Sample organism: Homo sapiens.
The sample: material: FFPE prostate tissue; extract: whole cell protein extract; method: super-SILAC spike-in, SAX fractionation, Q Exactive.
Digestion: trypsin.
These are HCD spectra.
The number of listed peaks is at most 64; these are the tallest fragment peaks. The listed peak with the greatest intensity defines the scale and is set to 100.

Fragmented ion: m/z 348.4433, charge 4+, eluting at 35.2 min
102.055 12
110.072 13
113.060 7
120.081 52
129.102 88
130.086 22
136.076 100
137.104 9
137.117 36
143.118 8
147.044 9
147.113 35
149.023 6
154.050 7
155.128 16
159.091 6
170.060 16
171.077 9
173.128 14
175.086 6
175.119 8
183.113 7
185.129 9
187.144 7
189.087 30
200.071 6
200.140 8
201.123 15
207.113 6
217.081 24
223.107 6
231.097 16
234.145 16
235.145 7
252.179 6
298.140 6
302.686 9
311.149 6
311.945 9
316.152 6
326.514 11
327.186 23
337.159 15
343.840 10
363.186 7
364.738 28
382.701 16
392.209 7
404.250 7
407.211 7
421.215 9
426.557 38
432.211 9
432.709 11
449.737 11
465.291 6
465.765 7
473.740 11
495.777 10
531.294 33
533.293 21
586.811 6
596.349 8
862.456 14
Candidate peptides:
- ISEAKEELKESK [near certain, 99%]
Modifications: none; Chemical formula: C59H103N15O23; Bond coverage: 9 of 11; Residues whose order the peaks leave open: L8-K9
Matched peaks: 147.113 y1+, 234.145 y2+, 363.186 y3+, 302.686 y5++, 862.456 y7+, 495.777 y8++, 531.294 y9++, 426.557 y11+++, 201.123 b2+, 129.102 y1-H2O+, 130.086 y1-NH3+, 586.811 y10-H2O++, 183.113 b2-H2O+, 173.128 a2+, 102.055 imm E